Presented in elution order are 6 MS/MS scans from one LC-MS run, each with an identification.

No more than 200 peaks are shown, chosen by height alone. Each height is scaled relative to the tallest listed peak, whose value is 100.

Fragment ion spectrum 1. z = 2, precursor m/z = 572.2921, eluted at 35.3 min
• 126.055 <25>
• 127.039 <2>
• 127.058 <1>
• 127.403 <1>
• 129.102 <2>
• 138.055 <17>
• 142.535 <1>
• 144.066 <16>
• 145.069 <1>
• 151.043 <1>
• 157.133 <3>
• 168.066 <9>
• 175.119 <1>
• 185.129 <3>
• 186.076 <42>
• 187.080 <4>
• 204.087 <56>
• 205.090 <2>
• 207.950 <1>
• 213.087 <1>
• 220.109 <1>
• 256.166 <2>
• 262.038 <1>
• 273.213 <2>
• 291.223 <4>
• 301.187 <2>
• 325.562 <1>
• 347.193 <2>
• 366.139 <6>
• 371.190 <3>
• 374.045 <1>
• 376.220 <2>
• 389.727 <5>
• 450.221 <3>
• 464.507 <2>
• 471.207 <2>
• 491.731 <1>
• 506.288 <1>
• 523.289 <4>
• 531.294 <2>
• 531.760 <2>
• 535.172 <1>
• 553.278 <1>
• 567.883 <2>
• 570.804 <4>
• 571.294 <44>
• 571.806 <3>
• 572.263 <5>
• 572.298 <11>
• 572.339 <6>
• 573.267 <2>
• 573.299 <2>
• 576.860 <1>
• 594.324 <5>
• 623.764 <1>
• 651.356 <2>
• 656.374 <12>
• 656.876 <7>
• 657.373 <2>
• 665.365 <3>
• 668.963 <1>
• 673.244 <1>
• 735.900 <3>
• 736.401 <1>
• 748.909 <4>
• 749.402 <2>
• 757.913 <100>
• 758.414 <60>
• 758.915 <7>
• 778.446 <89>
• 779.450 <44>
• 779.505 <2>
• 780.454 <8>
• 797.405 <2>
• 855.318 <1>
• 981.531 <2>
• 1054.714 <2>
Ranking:
  IAAFQT(+365.13)K (highly likely)
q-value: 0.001
Identified fragments: 778.446 Y0, 204.087 HexNAc oxonium, 779.450 Y0 M+1, 186.076 HexNAc-H2O oxonium, 138.055 HexNAc fragment oxonium, 144.066 HexNAc fragment oxonium, 572.298 parent^2+, 168.066 HexNAc-2H2O oxonium, 780.454 Y0 M+2, 366.139 HexHexNAc oxonium, 389.727 Y0^2+, 594.324 y5, 187.080 HexNAc-H2O oxonium M+1, 523.289 y4, 185.129 b2, 157.133 a2, 665.365 y6, 205.090 HexNAc oxonium M+1, 531.294 b5, 376.220 y3, 256.166 b3, 981.531 Y1, 129.102 y1-H2O, 145.069 HexNAc fragment oxonium M+1

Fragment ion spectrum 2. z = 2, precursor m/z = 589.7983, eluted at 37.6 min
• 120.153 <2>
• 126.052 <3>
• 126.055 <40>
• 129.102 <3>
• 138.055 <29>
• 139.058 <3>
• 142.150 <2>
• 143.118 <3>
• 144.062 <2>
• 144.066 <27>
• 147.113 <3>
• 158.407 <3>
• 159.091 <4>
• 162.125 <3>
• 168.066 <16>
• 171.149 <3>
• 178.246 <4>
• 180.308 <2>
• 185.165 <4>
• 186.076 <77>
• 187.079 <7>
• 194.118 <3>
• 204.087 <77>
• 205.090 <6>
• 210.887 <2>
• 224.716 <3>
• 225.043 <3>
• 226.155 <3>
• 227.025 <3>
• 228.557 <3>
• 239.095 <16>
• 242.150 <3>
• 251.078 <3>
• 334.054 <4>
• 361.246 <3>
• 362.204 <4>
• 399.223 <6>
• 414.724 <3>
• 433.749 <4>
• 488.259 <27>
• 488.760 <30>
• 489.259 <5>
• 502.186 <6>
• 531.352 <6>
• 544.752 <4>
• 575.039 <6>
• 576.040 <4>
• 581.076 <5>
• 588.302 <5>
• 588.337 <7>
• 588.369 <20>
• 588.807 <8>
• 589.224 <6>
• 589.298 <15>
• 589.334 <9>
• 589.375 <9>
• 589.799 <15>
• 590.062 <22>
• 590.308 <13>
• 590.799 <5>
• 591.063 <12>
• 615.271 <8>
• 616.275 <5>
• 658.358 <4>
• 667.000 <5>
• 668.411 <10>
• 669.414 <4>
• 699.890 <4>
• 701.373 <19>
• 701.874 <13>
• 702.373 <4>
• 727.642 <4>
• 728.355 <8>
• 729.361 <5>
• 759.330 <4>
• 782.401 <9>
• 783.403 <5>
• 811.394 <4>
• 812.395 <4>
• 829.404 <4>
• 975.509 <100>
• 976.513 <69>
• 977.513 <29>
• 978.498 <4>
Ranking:
  FC(+57.02)HGILT(+203.08)K (highly likely)
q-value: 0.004
Identified fragments: 975.509 Y0, 186.076 HexNAc-H2O oxonium, 204.087 HexNAc oxonium, 976.513 Y0 M+1, 488.760 Y0^2+ M+1, 977.513 Y0 M+2, 138.055 HexNAc fragment oxonium, 144.066 HexNAc fragment oxonium, 488.259 Y0^2+, 168.066 HexNAc-2H2O oxonium, 589.799 parent^2+, 668.411 y6, 728.355 b6, 615.271 b5, 187.079 HexNAc-H2O oxonium M+1, 531.352 y5, 502.186 b4, 205.090 HexNAc oxonium M+1, 489.259 Y0^2+ M+2, 616.275 b5 M+1, 729.361 b6 M+1, 829.404 b7, 811.394 b7-H2O, 669.414 y6 M+1, 414.724 y7^2+, 147.113 y1, 361.246 y3, 129.102 y1-H2O, 139.058 HexNAc fragment oxonium M+1

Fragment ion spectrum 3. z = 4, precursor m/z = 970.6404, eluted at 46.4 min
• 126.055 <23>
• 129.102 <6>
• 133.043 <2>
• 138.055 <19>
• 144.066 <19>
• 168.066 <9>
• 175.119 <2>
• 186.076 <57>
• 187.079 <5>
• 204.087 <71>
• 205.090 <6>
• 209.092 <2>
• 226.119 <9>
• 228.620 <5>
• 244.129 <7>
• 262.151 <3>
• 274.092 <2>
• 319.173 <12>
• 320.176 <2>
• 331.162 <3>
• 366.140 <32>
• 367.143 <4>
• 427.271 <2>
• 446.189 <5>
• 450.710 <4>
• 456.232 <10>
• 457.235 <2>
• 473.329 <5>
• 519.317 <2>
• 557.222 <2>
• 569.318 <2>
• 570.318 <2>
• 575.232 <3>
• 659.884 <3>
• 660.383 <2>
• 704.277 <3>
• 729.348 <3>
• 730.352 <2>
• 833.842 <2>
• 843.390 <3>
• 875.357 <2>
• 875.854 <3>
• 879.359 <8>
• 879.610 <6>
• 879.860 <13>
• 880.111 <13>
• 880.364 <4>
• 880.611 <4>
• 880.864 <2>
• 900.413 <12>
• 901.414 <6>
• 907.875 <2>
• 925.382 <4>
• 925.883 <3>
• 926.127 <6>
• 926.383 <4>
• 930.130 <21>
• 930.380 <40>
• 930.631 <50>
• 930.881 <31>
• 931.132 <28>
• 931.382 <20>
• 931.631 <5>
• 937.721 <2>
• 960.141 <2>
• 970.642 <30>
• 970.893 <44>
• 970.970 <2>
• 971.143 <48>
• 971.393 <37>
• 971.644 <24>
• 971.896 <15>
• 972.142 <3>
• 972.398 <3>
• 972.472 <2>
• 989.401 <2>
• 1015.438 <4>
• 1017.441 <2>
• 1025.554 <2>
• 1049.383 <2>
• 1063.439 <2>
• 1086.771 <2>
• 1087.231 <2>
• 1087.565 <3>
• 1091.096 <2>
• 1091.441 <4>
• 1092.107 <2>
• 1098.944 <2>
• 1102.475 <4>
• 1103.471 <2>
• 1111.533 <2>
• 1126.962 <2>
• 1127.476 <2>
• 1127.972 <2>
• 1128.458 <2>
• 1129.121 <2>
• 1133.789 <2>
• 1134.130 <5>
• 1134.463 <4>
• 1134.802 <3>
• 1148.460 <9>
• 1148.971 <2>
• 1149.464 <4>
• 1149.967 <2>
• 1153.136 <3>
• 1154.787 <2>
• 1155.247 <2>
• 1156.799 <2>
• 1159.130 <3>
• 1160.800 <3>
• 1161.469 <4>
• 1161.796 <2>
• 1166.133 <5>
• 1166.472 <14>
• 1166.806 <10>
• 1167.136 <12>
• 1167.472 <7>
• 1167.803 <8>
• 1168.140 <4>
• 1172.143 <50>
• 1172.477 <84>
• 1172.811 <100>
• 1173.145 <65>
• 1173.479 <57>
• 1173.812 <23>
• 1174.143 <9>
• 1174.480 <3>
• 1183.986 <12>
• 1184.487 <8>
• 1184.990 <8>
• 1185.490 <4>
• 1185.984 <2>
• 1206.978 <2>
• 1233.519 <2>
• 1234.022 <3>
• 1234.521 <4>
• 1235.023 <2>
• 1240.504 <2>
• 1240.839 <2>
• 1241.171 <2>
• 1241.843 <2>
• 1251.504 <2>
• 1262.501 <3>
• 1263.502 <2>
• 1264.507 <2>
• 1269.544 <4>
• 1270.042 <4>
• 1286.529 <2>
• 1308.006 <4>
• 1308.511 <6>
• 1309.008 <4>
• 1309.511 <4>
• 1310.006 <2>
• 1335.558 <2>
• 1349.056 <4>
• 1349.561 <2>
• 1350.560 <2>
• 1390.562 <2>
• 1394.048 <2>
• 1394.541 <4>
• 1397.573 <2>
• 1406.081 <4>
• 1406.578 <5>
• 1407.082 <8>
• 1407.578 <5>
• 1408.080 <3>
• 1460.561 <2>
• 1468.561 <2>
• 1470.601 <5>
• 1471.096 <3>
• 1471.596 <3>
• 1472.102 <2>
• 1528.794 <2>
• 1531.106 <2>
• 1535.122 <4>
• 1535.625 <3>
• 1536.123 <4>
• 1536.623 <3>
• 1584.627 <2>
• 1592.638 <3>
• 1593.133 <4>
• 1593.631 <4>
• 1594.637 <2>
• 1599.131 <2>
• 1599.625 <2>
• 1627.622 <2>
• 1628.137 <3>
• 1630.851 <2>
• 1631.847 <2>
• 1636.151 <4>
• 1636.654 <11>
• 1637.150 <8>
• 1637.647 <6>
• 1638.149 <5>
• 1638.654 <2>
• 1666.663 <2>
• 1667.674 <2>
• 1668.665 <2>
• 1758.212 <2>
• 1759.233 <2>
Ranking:
  DKSDEENC(+57.02)AVATC(+57.02)RPDEFQC(+57.02)SDGNC(+57.02)IHGSR, carrying O-linked sugar of composition HexNAc1Hex1 (+365.132 Da) at an undetermined site (highly likely)
Identified fragments: 1172.811 Y0^3+ M+2, 1172.477 Y0^3+ M+1, 204.087 HexNAc oxonium, 1173.145 Y0^3+ M+3, 186.076 HexNAc-H2O oxonium, 1172.143 Y0^3+, 930.631 Y1^4+ M+2, 971.143 parent^4+ M+2, 970.893 parent^4+ M+1, 930.380 Y1^4+ M+1, 971.393 parent^4+ M+3, 366.140 HexHexNAc oxonium, 930.881 Y1^4+ M+3, 970.642 parent^4+, 930.130 Y1^4+, 144.066 HexNAc fragment oxonium, 138.055 HexNAc fragment oxonium, 880.111 Y0^4+ M+3, 879.860 Y0^4+ M+2, 900.413 y8, 319.173 y3, 1183.986 y20^2+, 1636.654 y28^2+ M+1, 456.232 y4, 168.066 HexNAc-2H2O oxonium, 226.119 b2-H2O, 1148.460 b10, 879.359 Y0^4+, 1184.990 y20^2+ M+2, 1407.082 y24^2+ M+2, 1637.150 y28^2+ M+2, 1184.487 y20^2+ M+1, 244.129 b2, 205.090 HexNAc oxonium M+1, 879.610 Y0^4+ M+1, 1308.511 b22^2+ M+1, 1637.647 y28^2+ M+3, 901.414 y8 M+1, 1407.578 y24^2+ M+3, 228.620 y4^2+, 1406.578 y24^2+ M+1, 187.079 HexNAc-H2O oxonium M+1, 446.189 b4, 1470.601 y25^2+, 1102.475 y10, 1593.631 y27^2+ M+2, 1349.056 y23^2+, 1015.438 y9, 1308.006 b22^2+, 1593.133 y27^2+ M+1, 367.143 HexHexNAc oxonium M+1, 1149.464 b10 M+1, 1234.521 y21^2+ M+2, 1536.123 y26^2+ M+2, 1636.151 y28^2+, 1309.511 b22^2+ M+3, 1185.490 y20^2+ M+3, 450.710 y8^2+, 1309.008 b22^2+ M+2, 1406.081 y24^2+, 1535.122 y26^2+, 331.162 b3, 1471.096 y25^2+ M+1, 1262.501 y11, 1536.623 y26^2+ M+3, 1234.022 y21^2+ M+1, 729.348 y6, 1471.596 y25^2+ M+2, 575.232 b5, 704.277 b6, 1535.625 y26^2+ M+1, 262.151 y2, 1592.638 y27^2+, 843.390 y7, 569.318 y5, 1666.663 y14, 1103.471 y10 M+1, 1668.665 y14 M+2, 1206.978 b20^2+, 1235.023 y21^2+ M+3, 175.119 y1, 1091.096 y28^3+, 133.043 immonium C(cam), 1233.519 y21^2+, 1472.102 y25^2+ M+3, 1264.507 y11 M+2, 1349.561 y23^2+ M+1, 730.352 y6 M+1, 1263.502 y11 M+1, 937.721 y24^3+, 1049.383 b9, 320.176 y3 M+1, 833.842 y14^2+, 457.235 y4 M+1, 1390.562 y12, 557.222 b5-H2O, 1397.573 y24-NH3^2+, 1667.674 y14 M+1

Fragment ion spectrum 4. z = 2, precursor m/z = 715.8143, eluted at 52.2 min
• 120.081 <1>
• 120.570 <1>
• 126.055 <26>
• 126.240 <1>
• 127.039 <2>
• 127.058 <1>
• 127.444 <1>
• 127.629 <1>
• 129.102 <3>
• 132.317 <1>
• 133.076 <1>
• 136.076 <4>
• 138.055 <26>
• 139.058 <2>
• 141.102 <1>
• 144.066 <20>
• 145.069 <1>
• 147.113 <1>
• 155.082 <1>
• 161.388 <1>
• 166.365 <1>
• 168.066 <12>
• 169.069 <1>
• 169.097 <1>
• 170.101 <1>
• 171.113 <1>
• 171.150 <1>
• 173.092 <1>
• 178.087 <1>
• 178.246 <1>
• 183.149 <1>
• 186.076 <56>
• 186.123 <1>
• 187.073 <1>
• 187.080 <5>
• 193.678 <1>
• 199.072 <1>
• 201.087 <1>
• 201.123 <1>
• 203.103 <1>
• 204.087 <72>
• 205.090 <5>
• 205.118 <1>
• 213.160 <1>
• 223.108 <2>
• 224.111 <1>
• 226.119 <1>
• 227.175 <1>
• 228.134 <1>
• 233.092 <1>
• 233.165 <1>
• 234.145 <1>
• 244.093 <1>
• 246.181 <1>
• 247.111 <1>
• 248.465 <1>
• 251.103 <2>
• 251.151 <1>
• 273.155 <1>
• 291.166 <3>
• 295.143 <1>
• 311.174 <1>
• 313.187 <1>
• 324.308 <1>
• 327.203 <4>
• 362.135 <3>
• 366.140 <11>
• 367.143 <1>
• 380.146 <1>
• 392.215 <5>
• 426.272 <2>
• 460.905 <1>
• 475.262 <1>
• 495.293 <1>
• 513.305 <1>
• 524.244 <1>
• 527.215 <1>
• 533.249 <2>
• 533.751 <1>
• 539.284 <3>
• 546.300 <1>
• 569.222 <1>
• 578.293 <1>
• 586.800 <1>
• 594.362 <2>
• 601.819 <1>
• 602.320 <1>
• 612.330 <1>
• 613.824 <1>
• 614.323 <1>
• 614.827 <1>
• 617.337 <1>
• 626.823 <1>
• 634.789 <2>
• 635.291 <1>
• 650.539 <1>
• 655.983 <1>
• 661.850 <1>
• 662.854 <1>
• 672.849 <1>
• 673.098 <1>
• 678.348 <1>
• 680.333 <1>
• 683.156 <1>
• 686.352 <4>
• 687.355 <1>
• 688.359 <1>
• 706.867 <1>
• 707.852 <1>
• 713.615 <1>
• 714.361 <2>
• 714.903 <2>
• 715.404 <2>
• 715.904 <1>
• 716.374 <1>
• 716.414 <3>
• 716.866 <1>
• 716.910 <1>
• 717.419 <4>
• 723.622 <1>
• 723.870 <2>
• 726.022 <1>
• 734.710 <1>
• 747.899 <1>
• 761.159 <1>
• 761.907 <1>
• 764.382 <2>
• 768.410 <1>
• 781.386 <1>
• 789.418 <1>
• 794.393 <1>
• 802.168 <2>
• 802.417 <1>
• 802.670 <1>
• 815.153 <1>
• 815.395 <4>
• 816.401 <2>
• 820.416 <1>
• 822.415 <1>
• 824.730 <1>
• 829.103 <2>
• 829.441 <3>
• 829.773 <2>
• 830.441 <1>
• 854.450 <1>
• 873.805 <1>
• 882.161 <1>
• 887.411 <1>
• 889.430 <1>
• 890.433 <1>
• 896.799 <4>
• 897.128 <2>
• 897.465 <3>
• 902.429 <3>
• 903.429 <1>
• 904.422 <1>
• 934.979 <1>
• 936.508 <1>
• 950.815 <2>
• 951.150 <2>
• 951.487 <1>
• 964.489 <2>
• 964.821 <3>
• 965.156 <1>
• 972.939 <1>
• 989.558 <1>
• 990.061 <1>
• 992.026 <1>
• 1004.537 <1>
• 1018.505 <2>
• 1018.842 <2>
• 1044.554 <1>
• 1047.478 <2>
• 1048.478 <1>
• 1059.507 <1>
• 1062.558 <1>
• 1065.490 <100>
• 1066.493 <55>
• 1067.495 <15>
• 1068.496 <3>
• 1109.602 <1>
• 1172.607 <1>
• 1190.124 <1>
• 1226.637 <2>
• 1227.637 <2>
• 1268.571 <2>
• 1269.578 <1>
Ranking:
  YSEFFTGSK with O-linked sugar of composition HexNAc1Hex1 (+365.132 Da) (unlocalised) (highly likely)
Identified fragments: 1065.490 Y0, 204.087 HexNAc oxonium, 186.076 HexNAc-H2O oxonium, 1066.493 Y0 M+1, 138.055 HexNAc fragment oxonium, 144.066 HexNAc fragment oxonium, 1067.495 Y0 M+2, 168.066 HexNAc-2H2O oxonium, 366.140 HexHexNAc oxonium, 187.080 HexNAc-H2O oxonium M+1, 205.090 HexNAc oxonium M+1, 392.215 y4, 136.076 immonium Y, 815.395 y7, 686.352 y6, 129.102 y1-H2O, 539.284 y5, 1068.496 Y0 M+3, 902.429 y8, 291.166 y3, 362.135 b3-H2O, 251.103 b2, 533.249 Y0^2+, 223.108 a2, 1268.571 Y1, 816.401 y7 M+1, 139.058 HexNAc fragment oxonium M+1, 634.789 Y1^2+, 367.143 HexHexNAc oxonium M+1, 527.215 b4, 635.291 Y1^2+ M+1, 903.429 y8 M+1, 533.751 Y0^2+ M+1, 687.355 y6 M+1, 145.069 HexNAc fragment oxonium M+1, 380.146 b3, 1269.578 Y1 M+1, 688.359 y6 M+2, 169.069 HexNAc-2H2O oxonium M+1, 295.143 internal FF, 273.155 y3-H2O, 224.111 a2 M+1

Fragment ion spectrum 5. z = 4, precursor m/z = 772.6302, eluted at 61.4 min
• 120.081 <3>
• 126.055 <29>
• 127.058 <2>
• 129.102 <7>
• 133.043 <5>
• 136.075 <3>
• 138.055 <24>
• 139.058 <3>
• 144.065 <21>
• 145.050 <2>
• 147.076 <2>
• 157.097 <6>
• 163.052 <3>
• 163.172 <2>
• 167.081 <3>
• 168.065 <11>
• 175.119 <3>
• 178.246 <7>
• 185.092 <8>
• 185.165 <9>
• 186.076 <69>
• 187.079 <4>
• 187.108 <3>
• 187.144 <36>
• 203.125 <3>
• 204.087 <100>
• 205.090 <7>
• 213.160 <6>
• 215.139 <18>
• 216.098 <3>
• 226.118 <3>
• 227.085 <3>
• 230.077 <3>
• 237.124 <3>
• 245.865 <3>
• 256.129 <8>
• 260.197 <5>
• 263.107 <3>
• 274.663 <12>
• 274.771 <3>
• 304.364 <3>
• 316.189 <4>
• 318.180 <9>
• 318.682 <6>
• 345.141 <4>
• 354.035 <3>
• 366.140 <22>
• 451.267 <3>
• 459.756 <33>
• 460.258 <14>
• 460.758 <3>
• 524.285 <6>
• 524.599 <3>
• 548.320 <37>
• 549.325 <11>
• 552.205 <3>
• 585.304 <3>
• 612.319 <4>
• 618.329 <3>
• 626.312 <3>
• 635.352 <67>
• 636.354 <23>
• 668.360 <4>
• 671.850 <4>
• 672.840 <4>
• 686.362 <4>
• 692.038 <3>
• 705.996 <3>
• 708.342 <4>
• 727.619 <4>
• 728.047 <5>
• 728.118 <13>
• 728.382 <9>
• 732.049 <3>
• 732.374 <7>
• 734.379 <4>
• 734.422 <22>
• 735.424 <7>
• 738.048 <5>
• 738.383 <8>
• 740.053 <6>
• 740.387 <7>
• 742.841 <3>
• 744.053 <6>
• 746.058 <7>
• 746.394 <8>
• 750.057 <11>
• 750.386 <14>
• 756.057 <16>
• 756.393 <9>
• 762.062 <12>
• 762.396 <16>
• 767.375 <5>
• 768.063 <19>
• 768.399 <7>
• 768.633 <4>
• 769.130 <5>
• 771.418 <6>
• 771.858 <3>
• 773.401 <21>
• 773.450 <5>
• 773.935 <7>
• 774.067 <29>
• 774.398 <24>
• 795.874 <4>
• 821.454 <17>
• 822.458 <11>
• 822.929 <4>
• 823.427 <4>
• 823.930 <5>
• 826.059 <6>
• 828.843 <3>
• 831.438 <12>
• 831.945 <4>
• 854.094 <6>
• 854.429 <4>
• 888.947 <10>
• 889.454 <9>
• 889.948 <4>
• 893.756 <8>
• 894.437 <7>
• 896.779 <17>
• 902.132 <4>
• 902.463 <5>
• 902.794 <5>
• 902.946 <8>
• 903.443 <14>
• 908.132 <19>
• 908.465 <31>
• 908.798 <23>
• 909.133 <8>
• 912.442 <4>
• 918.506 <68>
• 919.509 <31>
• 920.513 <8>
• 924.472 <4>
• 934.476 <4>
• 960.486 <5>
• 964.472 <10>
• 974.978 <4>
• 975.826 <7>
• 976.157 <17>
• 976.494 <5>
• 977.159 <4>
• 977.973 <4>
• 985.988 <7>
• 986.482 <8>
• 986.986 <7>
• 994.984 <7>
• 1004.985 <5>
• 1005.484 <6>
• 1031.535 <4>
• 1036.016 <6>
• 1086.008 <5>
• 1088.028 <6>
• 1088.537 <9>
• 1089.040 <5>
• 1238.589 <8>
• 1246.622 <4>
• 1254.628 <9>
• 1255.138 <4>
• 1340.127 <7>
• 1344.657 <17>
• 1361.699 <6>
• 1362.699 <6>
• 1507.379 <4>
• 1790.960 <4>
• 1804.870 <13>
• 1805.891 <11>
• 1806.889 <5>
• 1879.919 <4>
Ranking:
  TLTNEASTKKVELDNC(+57.02)PSVSPYLR + O-linked sugar of composition HexNAc1Hex1 (+365.132 Da) (site open) (highly likely)
Identified fragments: 204.087 HexNAc oxonium, 186.076 HexNAc-H2O oxonium, 918.506 y8, 635.352 y5, 548.320 y4, 187.144 a2, 459.756 y8^2+, 908.465 Y0^3+ M+1, 919.509 y8 M+1, 138.055 HexNAc fragment oxonium, 908.798 Y0^3+ M+2, 636.354 y5 M+1, 734.422 y6, 366.140 HexHexNAc oxonium, 144.065 HexNAc fragment oxonium, 908.132 Y0^3+, 215.139 b2, 976.157 Y1^3+ M+1, 821.454 y7, 903.443 b16^2+ M+1, 460.258 y8^2+ M+1, 1804.870 b16, 274.663 y4^2+, 168.065 HexNAc-2H2O oxonium, 822.458 y7 M+1, 549.325 y4 M+1, 888.947 y15^2+, 889.454 y15^2+ M+1, 1088.537 b20^2+ M+1, 318.180 y5^2+, 1254.628 y22^2+, 902.946 b16^2+, 986.482 b18-H2O^2+ M+1, 909.133 Y0^3+ M+3, 185.092 internal PS, 920.513 y8 M+2, 986.986 b18-H2O^2+ M+2, 894.437 b16-NH3^2+, 985.988 b18-H2O^2+, 735.424 y6 M+1, 994.984 b18^2+, 975.826 Y1^3+, 205.090 HexNAc oxonium M+1, 157.097 internal PS-CO, 1088.028 b20^2+, 1361.699 Y0^2+, 318.682 y5^2+ M+1, 1036.016 b19-NH3^2+, 823.930 b15^2+ M+2, 976.494 Y1^3+ M+2, 133.043 immonium C(cam), 1089.040 b20^2+ M+2, 1255.138 y22^2+ M+1, 823.427 b15^2+ M+1, 822.929 b15^2+, 889.948 y15^2+ M+2, 316.189 b3, 187.079 HexNAc-H2O oxonium M+1, 345.141 internal TNE, 618.329 y5-NH3, 451.267 y3, 216.098 internal TN, 230.077 internal DN, 460.758 y8^2+ M+2, 187.108 internal SV, 167.081 internal PS-H2O, 139.058 HexNAc fragment oxonium M+1

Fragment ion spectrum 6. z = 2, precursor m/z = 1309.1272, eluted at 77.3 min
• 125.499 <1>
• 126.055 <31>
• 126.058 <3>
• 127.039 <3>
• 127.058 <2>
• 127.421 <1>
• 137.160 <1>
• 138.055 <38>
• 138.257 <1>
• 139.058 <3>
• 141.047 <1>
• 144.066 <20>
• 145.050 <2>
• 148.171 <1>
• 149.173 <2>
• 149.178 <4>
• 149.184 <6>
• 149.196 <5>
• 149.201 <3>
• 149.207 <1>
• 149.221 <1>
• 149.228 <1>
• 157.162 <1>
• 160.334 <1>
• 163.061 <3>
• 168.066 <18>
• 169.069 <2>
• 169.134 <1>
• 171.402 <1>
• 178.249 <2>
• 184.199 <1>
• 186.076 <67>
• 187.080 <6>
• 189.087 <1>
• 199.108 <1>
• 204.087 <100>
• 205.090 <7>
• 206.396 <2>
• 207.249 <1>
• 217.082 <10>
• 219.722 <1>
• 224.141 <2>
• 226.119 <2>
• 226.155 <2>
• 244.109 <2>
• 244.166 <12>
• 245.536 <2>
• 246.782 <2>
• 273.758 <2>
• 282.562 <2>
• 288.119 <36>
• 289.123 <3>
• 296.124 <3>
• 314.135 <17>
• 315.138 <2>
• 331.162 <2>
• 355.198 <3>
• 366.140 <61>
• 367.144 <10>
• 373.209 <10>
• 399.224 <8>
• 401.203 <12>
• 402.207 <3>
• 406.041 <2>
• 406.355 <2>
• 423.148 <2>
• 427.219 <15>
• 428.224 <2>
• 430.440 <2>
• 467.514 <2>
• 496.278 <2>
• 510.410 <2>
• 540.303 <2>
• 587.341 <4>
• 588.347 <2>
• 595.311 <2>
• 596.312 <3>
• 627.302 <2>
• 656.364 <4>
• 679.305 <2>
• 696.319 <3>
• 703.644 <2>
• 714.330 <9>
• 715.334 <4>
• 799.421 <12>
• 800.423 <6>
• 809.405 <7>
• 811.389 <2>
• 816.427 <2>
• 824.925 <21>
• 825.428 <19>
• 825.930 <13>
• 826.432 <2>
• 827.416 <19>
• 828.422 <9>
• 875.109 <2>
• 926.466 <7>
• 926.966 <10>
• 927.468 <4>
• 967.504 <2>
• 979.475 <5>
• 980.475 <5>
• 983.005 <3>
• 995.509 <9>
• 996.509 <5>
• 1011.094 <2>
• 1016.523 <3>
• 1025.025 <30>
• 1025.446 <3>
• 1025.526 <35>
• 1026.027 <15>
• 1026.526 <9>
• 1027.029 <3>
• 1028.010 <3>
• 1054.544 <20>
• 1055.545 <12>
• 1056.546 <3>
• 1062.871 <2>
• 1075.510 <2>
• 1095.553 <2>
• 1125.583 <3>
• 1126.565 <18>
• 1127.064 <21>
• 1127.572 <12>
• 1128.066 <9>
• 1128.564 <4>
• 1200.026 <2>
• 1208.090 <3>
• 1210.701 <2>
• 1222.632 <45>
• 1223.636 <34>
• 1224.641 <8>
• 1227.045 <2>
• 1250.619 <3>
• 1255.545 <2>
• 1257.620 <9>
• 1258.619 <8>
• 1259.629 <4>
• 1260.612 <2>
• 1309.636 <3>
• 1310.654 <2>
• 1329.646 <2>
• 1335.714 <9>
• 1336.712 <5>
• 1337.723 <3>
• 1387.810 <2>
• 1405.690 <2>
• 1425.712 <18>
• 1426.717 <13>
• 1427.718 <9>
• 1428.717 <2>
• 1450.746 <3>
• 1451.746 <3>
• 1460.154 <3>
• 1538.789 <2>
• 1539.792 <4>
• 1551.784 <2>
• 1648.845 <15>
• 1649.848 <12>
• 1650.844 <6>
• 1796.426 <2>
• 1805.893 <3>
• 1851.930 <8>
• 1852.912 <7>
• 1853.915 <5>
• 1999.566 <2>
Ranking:
  SEALPTDLPAPSAPDLTEPK and O-linked sugar of composition HexNAc2Hex1 (+568.212 Da), position not fixed by the fragments (highly likely)
Identified fragments: 204.087 HexNAc oxonium, 186.076 HexNAc-H2O oxonium, 366.140 HexHexNAc oxonium, 1222.632 y12, 138.055 HexNAc fragment oxonium, 288.119 b3, 1025.526 Y0^2+ M+1, 1223.636 y12 M+1, 1025.025 Y0^2+, 824.925 y16^2+, 1127.064 Y1^2+ M+1, 1054.544 y10, 144.066 HexNAc fragment oxonium, 827.416 b8, 825.428 y16^2+ M+1, 1126.565 Y1^2+, 168.066 HexNAc-2H2O oxonium, 314.135 internal PTD, 1648.845 y16, 427.219 internal LPTD, 1026.027 Y0^2+ M+2, 825.930 y16^2+ M+2, 244.166 y2, 1127.572 Y1^2+ M+2, 799.421 y7, 401.203 b4, 1055.545 y10 M+1, 1649.848 y16 M+1, 217.082 b2, 373.209 y3, 367.144 HexHexNAc oxonium M+1, 995.509 b10, 1128.066 Y1^2+ M+3, 828.422 b8 M+1, 714.330 b7, 1335.714 y13, 1026.526 Y0^2+ M+3, 1224.641 y12 M+2, 809.405 b8-H2O, 205.090 HexNAc oxonium M+1, 800.423 y7 M+1, 1650.844 y16 M+2, 187.080 HexNAc-H2O oxonium M+1, 1336.712 y13 M+1, 996.509 b10 M+1, 715.334 b7 M+1, 587.341 y5, 289.123 b3 M+1, 696.319 b7-H2O, 1805.893 b18, 139.058 HexNAc fragment oxonium M+1, 1250.619 b13, 1337.723 y13 M+2, 1056.546 y10 M+2, 1451.746 y14 M+1, 355.198 y3-H2O, 1450.746 y14, 402.207 b4 M+1, 1125.583 y11, 296.124 internal PTD-H2O, 595.311 internal PTDLPA, 169.069 HexNAc-2H2O oxonium M+1, 1551.784 y15, 315.138 internal PTD M+1, 588.347 y5 M+1, 967.504 a10, 226.155 y2-H2O, 826.432 y16^2+ M+3, 428.224 internal LPTD M+1, 199.108 internal PT

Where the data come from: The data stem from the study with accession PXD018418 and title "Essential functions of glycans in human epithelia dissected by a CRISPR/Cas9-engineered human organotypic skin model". Organism: Homo sapiens. Human N/TERT-1 keratinocytes, used to build CRISPR/Cas9-engineered organotypic skin tissues, were profiled for O-GalNAc glycoproteome. Digests were desialylated, enriched by Jacalin lectin weak affinity chromatography and fractionated at high pH before ETD/HCD analysis. Sample details: run type: fraction series; strain: N/TERT-1 keratinocytes; material: cells; medium: Keratinocyte Serum-free Medium; extract: Jacalin LWAC O-GalNAc glycopeptide enrichment after neuraminidase; fraction: high pH fraction 3. Proteins were proteolysed with trypsin. Instrument = Orbitrap Fusion Lumos.